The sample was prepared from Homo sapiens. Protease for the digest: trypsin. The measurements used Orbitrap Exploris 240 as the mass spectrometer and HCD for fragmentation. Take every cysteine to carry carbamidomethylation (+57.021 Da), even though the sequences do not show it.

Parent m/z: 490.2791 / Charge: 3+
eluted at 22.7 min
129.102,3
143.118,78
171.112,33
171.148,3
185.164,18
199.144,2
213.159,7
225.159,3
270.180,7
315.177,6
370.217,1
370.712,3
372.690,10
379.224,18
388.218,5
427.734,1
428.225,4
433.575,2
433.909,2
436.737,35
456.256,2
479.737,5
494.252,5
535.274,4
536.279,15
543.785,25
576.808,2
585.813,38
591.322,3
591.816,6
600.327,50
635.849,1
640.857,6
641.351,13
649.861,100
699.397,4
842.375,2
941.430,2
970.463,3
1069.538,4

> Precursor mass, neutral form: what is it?
Applying (m/z − 1.00728) × 3 yields 1467.815 Da.

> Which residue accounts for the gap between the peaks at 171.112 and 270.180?
The step is 99.068; valine (V) has residue mass 99.068 and matches it.

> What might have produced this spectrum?
AVVIVDDRGRPSGK 99%

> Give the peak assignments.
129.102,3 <y(1)-H2O+>
143.118,78 <a(2)+>
171.112,33 <b(2)+>
171.148,3 <int(VV-CO)>
185.164,18 <int(VI-CO)>
199.144,2 <int(VV)>
213.159,7 <int(VI)>
225.159,3 <unassigned>
270.180,7 <b(3)+>
315.177,6 <unassigned>
370.217,1 <y(7)-H2O++>
370.712,3 <y(7)-NH3++>
372.690,10 <unassigned>
379.224,18 <y(7)++>
388.218,5 <y(4)+>
427.734,1 <y(8)-H2O++>
428.225,4 <y(8)-NH3++>
433.575,2 <y(12)+++>
433.909,2 <y(12)+++ isotope>
436.737,35 <y(8)++>
456.256,2 <unassigned>
479.737,5 <unassigned>
494.252,5 <y(9)++>
535.274,4 <y(10)-NH3++>
536.279,15 <unassigned>
543.785,25 <y(10)++>
576.808,2 <unassigned>
585.813,38 <unassigned>
591.322,3 <y(11)-H2O++>
591.816,6 <y(11)-NH3++>
600.327,50 <y(11)++>
635.849,1 <unassigned>
640.857,6 <y(12)-H2O++>
641.351,13 <y(12)-NH3++>
649.861,100 <y(12)++>
699.397,4 <y(13)++>
842.375,2 <unassigned>
941.430,2 <unassigned>
970.463,3 <y(9)-NH3+>
1069.538,4 <y(10)-NH3+>